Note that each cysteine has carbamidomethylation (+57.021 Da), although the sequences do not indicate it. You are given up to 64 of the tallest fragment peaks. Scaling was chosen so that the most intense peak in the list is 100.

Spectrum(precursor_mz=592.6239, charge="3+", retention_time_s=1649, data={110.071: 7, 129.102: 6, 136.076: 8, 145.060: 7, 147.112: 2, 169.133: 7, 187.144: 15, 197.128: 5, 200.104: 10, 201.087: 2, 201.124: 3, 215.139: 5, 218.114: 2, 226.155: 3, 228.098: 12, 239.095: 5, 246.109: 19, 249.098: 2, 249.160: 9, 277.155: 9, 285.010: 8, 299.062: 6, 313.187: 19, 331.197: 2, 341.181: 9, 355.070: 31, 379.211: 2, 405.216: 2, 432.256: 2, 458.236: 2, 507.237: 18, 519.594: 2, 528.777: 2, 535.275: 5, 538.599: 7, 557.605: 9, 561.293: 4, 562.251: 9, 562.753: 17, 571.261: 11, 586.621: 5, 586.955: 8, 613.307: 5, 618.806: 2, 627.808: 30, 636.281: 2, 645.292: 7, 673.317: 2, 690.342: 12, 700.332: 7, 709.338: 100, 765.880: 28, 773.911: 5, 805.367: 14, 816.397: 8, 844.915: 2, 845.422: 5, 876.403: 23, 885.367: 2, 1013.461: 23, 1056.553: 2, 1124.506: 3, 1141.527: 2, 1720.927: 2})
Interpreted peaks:
ion	m/z
y1+	147.112
y3+	432.256
y4+	561.293
y5+	690.342
y6+	805.367
y7+	876.403
y8+	1013.461
y8++	507.237
y9+	1141.527
y9++	571.261
y10++	627.808
y11++	709.338
y12++	765.880
y13++	816.397
y14++	844.915
b2+	145.060
b3+	246.109
y1-H2O+	129.102
y5-NH3+	673.317
y9-NH3+	1124.506
y9-NH3++	562.753
y10-H2O++	618.806
y11-H2O++	700.332
b3-H2O+	228.098
b4-H2O+	341.181
a3+	218.114
precursor-H2O+++	586.621
int(TI-CO)	187.144
int(TI-H2O)	197.128
int(TI)	215.139
int(IY-CO)	249.160
int(IY)	277.155
immonium H	110.071
immonium Y	136.076
precursor-H2O+++ M+1	586.955
y14++ M+1	845.422
Likeliest peptide: SGTIYLQHADEEREK (confidence 0.99)
Modified residues: none; Calculated monoisotopic mass: 1774.8486 Da; Species: Homo sapiens; Neutral mass: 1774.850 Da; Order not fixed by the main ion series: R13-E14

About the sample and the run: The biological material was derived from Homo sapiens. Peptides were fragmented with HCD.